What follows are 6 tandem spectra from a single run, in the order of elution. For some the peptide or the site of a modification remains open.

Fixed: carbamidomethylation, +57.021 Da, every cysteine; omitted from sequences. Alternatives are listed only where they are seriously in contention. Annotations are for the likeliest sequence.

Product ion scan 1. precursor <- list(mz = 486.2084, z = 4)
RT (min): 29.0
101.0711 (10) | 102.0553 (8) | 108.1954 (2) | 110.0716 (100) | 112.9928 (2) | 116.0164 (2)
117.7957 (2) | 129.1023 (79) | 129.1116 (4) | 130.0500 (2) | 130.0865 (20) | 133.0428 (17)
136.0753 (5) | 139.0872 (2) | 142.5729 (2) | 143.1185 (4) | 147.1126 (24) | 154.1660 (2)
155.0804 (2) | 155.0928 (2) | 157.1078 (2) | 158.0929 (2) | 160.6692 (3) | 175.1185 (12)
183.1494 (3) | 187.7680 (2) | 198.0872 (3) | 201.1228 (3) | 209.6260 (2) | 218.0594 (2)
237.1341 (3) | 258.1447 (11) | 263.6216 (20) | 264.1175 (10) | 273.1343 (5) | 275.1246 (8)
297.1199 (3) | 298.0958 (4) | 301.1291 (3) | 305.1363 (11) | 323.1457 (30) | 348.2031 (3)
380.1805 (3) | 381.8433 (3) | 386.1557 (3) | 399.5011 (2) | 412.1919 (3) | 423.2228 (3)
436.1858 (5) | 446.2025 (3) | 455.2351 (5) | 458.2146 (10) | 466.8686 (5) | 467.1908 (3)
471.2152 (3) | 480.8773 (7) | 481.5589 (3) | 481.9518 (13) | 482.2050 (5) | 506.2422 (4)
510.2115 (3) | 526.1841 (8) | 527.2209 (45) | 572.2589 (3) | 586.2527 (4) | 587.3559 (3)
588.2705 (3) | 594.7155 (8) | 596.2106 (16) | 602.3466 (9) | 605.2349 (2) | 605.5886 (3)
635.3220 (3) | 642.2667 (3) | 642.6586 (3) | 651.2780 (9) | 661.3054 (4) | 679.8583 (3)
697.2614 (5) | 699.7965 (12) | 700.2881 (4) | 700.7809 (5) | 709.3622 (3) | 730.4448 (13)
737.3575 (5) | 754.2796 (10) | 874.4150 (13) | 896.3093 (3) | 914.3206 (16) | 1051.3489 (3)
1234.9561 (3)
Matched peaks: 101.0711 -> Imm-Q, 102.0553 -> Imm-E, 110.0716 -> Imm-H, 129.1023 -> y1-H2O, 130.0865 -> y1-NH3, 133.0428 -> Imm-C(cam), 147.1126 -> y1, 258.1447 -> y2-H2O, 348.2031 -> int(PLH), 436.1858 -> y3, 466.8686 -> y11^3, 481.9518 -> p-NH3^4, 482.2050 -> p-NH3^4 13C, 506.2422 -> b9-NH3^2, 526.1841 -> y8^2, 586.2527 -> b10-NH3^2, 594.7155 -> y9^2, 596.2106 -> y4, 642.2667 -> y10-H2O^2, 697.2614 -> y5, 699.7965 -> y11^2, 737.3575 -> b7-NH3, 754.2796 -> y6, 874.4150 -> b8-NH3, 896.3093 -> y7-H2O, 914.3206 -> y7
Suggested sequence: (+43.01)-QGSLDPLHHCGTCCEK - 0.90
Modifications: carbamylation on the N-terminus | Formula: C76H120N26O28S3 | Precursor mass error: +6.0 ppm | Protein: Testis-expressed protein 35 (TEX35, Q5T0J7) | Position in protein: 168-183 | Taxon: Homo sapiens

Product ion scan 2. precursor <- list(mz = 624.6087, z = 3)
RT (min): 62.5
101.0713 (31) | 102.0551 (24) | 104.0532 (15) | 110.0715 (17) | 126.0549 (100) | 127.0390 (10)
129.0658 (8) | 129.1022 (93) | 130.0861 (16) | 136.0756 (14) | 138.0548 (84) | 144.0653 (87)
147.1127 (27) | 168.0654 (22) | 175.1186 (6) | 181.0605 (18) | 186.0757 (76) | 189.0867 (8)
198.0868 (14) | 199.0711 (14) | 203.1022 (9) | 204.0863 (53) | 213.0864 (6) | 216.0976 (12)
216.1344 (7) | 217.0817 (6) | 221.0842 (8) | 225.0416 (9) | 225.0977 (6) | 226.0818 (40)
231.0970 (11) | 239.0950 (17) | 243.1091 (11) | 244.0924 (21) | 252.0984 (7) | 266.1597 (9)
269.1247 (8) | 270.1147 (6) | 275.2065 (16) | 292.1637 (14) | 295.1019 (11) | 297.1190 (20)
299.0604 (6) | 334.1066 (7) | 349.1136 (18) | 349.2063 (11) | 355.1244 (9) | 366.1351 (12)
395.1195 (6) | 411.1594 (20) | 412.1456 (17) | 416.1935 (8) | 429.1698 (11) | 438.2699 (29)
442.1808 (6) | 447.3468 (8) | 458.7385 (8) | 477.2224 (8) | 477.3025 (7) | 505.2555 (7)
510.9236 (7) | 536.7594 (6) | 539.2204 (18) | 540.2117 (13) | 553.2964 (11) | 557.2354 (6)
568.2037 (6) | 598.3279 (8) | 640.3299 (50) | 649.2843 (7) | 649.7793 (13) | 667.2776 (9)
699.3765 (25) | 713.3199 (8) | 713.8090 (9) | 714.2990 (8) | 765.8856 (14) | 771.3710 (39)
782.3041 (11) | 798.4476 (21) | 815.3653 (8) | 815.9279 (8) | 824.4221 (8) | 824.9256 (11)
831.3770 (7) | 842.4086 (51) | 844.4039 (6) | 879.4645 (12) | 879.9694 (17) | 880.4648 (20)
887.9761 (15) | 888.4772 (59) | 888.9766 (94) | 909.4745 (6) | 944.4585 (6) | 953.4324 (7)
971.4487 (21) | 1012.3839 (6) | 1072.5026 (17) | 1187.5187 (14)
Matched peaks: 101.0713 -> a1, 102.0551 -> Imm-E, 104.0532 -> Imm-M, 129.1022 -> y1-H2O, 130.0861 -> y1-NH3, 136.0756 -> Imm-Y, 147.1127 -> y1, 225.0977 -> b2-H2O, 226.0818 -> b2-NH3, 243.1091 -> b2, 275.2065 -> y2, 297.1190 -> b3-NH3, 334.1066 -> int(MSD), 411.1594 -> b4-H2O, 412.1456 -> b4-NH3, 429.1698 -> b4, 438.2699 -> y3, 477.2224 -> y8-H2O^2, 536.7594 -> y9^2, 539.2204 -> b5-H2O, 540.2117 -> b5-NH3, 553.2964 -> y4, 557.2354 -> b5, 640.3299 -> y5, 649.2843 -> y11-H2O^2, 649.7793 -> y11-NH3^2, 667.2776 -> b6-H2O, 713.3199 -> y12-H2O^2, 713.8090 -> y12-NH3^2, 771.3710 -> y6, 782.3041 -> b7-H2O, 815.3653 -> y14^2, 842.4086 -> y7, 953.4324 -> y8-H2O, 971.4487 -> y8, 1012.3839 -> b9-H2O, 1072.5026 -> y9, 1187.5187 -> y10
Suggested sequence: QNADQQDTEAMSDYKK - 0.99
Modifications: none | Formula: C75H118N22O32S | Precursor mass error: +2.1 ppm | Protein: Mitochondria-eating protein (SPATA18, Q8TC71) | Position in protein: 216-231 | Taxon: Homo sapiens

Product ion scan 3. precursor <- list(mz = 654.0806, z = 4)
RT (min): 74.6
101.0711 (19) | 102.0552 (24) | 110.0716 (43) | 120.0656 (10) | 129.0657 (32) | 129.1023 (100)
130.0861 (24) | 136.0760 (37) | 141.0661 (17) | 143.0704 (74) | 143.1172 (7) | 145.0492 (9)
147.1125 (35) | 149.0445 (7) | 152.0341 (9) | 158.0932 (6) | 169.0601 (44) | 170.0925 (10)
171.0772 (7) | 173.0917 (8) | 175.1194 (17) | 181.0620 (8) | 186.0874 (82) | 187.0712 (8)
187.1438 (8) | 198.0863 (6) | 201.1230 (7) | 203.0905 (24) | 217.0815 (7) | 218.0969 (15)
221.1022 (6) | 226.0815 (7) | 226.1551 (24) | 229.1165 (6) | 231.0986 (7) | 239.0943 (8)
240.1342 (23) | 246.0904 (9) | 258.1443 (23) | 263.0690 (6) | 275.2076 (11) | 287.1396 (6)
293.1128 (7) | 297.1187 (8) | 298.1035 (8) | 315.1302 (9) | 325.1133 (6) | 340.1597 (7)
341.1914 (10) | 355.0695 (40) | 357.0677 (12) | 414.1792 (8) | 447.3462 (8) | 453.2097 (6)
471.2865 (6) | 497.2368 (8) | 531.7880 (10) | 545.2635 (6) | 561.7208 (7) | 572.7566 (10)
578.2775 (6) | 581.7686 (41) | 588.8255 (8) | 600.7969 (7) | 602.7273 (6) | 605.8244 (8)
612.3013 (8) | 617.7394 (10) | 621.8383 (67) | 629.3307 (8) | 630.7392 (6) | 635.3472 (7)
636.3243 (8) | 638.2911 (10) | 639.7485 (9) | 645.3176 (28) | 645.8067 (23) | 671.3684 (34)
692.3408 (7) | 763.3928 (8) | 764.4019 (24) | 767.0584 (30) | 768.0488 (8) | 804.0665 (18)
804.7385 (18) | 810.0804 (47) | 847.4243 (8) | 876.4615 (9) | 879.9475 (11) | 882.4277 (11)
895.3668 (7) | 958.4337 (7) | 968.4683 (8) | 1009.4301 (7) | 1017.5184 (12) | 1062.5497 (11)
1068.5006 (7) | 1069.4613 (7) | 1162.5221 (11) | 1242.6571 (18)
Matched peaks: 101.0711 -> Imm-Q, 102.0552 -> Imm-E, 129.1023 -> y1-H2O, 130.0861 -> y1-NH3, 147.1125 -> y1, 158.0932 -> a2, 169.0601 -> b2-NH3, 186.0874 -> b2, 258.1443 -> y4-NH3^2, 275.2076 -> y2, 287.1396 -> a3, 297.1187 -> b3-H2O, 298.1035 -> b3-NH3, 315.1302 -> b3, 612.3013 -> int(PKEQE), 621.8383 -> y10^2, 629.3307 -> y16^3, 671.3684 -> y11^2, 764.4019 -> y13^2, 767.0584 -> y20^3, 810.0804 -> y21^3, 1017.5184 -> y8, 1068.5006 -> b10-H2O, 1069.4613 -> b10-NH3, 1242.6571 -> y10
Suggested sequence: GQEGQVEKTEADVPKEQEVQEKK - 0.90
Modifications: none | Formula: C109H181N31O43 | Precursor mass error: +0.1 ppm | Protein: Testis-expressed basic protein 1 (TSBP1, Q5SRN2) | Position in protein: 423-445 | Taxon: Homo sapiens

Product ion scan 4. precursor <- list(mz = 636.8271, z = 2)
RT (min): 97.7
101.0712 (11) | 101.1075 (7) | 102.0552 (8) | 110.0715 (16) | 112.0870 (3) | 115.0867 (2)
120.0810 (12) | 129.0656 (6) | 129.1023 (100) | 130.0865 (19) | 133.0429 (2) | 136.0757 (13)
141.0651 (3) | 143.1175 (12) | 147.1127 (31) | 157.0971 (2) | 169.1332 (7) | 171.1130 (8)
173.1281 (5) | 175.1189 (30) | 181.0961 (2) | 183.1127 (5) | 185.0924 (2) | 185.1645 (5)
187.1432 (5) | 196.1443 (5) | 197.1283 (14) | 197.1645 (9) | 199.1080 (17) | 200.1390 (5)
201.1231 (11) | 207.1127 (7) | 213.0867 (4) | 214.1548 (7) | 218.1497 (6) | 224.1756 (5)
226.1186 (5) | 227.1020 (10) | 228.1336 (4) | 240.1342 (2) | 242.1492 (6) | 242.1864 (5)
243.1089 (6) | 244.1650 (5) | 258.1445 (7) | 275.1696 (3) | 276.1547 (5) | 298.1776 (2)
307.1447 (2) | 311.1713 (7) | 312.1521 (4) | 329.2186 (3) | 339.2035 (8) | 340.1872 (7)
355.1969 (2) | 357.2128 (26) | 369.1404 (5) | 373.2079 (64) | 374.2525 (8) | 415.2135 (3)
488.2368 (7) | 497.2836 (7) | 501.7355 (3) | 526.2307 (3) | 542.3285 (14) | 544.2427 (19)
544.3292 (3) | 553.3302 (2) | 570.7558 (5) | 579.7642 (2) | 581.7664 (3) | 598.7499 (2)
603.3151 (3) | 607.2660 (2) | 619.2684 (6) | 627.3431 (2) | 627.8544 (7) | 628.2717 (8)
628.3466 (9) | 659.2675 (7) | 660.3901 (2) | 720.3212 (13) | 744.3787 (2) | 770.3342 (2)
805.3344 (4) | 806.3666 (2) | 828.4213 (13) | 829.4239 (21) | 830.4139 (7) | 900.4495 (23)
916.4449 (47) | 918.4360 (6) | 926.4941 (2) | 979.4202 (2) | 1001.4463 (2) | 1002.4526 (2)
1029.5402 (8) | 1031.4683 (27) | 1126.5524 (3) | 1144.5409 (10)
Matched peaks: 101.1075 -> a1, 102.0552 -> Imm-E, 129.1023 -> y1-H2O, 130.0865 -> y1-NH3, 147.1127 -> y1, 224.1756 -> b2-H2O, 242.1864 -> b2, 258.1445 -> y2-H2O, 276.1547 -> y2, 298.1776 -> int(PVT), 329.2186 -> a3, 339.2035 -> b3-H2O, 340.1872 -> b3-NH3, 355.1969 -> y3-H2O, 357.2128 -> b3, 373.2079 -> y3, 488.2368 -> y4, 544.2427 -> int(PVTMD), 553.3302 -> b5, 619.2684 -> y5, 720.3212 -> y6, 900.4495 -> b8, 916.4449 -> y8, 1031.4683 -> y9, 1126.5524 -> b10
Suggested sequence: KIDPVTMDPEK - 0.99
Modifications: none | Formula: C55H93N13O19S | Precursor mass error: -2.7 ppm | Protein: Dynein axonemal heavy chain 8 (DNAH8, Q96JB1) | Position in protein: 3197-3207 | Taxon: Homo sapiens

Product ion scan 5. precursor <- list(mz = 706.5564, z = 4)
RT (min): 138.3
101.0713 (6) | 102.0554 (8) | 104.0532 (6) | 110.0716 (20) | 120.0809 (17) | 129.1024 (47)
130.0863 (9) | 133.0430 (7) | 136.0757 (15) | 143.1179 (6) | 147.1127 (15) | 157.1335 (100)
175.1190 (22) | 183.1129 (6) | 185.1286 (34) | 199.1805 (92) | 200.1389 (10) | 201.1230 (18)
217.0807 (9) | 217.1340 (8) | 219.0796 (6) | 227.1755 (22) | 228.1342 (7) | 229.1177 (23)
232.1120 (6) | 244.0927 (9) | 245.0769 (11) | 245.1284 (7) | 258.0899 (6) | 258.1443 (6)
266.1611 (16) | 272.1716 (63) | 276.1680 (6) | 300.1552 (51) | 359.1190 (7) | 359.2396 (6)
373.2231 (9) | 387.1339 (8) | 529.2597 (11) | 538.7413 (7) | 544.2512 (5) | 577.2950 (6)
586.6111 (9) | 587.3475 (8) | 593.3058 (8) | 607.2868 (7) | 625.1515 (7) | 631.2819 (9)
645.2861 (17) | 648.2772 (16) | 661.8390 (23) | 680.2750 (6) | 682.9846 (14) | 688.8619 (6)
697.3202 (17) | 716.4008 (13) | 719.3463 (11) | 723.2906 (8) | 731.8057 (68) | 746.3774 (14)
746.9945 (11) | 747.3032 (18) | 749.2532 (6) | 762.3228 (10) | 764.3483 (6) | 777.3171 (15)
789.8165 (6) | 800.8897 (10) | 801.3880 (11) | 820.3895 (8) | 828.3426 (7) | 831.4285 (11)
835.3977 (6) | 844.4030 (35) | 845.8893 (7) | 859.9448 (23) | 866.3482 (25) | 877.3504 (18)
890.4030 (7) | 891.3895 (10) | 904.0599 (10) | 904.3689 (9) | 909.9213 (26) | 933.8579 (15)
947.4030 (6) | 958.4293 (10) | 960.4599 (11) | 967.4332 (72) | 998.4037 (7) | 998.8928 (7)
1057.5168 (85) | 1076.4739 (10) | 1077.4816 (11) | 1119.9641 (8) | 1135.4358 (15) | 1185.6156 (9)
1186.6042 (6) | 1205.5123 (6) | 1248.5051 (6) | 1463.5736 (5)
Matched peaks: 102.0554 -> Imm-E, 120.0809 -> Imm-F, 133.0430 -> Imm-C(cam), 175.1190 -> y1, 199.1805 -> a2, 227.1755 -> b2, 272.1716 -> y2, 359.1190 -> int(N(+0.98)EN), 373.2231 -> int(PFK), 387.1339 -> int(PCE), 538.7413 -> y9^2, 648.2772 -> y5, 723.2906 -> y12-NH3^2, 731.8057 -> y12^2, 866.3482 -> y21^3, 933.8579 -> y15^2, 1076.4739 -> y9, 1077.4816 -> y9 13C, 1119.9641 -> y18^2, 1205.5123 -> y10
Suggested sequence: LLN(+0.98)ENPFKCEDPCEGENKCSEPR - 0.50; alternatively LLNEN(+0.98)PFKCEDPCEGENKCSEPR - 0.50
Protein: A-kinase anchor protein 4 (AKAP4, Q5JQC9) | Position in protein: 637-659 | Taxon: Homo sapiens

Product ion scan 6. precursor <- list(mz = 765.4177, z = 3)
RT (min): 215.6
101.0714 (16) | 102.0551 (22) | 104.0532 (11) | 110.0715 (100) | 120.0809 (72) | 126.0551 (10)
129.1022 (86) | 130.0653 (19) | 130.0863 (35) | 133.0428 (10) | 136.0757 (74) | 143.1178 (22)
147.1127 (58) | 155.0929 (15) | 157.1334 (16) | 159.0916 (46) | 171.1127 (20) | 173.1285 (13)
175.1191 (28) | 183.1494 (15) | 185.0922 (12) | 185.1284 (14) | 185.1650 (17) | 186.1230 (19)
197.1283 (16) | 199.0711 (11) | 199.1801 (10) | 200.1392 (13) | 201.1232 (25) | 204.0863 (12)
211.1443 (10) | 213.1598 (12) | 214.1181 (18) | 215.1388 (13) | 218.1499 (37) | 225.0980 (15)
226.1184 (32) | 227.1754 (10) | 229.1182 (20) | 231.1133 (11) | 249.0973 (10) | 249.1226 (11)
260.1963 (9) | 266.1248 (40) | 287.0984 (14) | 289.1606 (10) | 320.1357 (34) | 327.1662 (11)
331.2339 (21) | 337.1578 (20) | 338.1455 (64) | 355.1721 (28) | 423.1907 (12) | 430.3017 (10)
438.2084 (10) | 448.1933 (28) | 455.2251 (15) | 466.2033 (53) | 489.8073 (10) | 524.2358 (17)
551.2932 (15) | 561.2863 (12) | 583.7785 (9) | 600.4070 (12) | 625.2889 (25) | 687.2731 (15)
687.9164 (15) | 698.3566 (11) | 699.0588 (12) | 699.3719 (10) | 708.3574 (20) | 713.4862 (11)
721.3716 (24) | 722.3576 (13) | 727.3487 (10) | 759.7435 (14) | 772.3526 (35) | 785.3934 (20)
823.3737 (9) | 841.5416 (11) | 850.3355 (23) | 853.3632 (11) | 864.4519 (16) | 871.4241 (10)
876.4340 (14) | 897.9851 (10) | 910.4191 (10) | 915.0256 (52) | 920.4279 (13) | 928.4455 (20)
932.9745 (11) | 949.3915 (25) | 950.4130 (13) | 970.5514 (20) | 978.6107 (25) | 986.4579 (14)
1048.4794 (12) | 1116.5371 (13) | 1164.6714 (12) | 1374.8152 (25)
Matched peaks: 101.0714 -> Imm-Q, 102.0551 -> a1, 110.0715 -> Imm-H, 129.1022 -> y1-H2O, 130.0863 -> y1-NH3, 147.1127 -> y1, 159.0916 -> Imm-W, 200.1392 -> y2-H2O, 201.1232 -> y2-NH3, 218.1499 -> y2, 320.1357 -> b3-H2O, 327.1662 -> int(PQT), 331.2339 -> y3, 337.1578 -> b6-H2O^2, 338.1455 -> b3, 430.3017 -> y4, 438.2084 -> a4, 448.1933 -> b4-H2O, 455.2251 -> int(QPQT), 466.2033 -> b4, 489.8073 -> y9^2, 600.4070 -> y6, 687.9164 -> y12^2, 713.4862 -> y7, 727.3487 -> b12^2, 759.7435 -> p-NH3^3, 841.5416 -> y8, 876.4340 -> b15^2, 915.0256 -> y16^2, 920.4279 -> b8, 932.9745 -> b16^2, 978.6107 -> y9, 1374.8152 -> y12
Suggested sequence: EAHQPQTQPLWHQLGLVLAK - 0.99
Modifications: none | Formula: C105H164N30O28 | Precursor mass error: -0.8 ppm | Protein: Ubiquitin-like protein 4B (UBL4B, Q8N7F7) | Position in protein: 81-100 | Taxon: Homo sapiens

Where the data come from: The biological material was derived from Homo sapiens. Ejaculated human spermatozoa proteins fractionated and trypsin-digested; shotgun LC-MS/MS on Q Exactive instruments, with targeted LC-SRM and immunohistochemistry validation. Sample conditions: material: ejaculated spermatozoa. Proteolytic enzyme: trypsin. The experiment used HCD for fragmentation.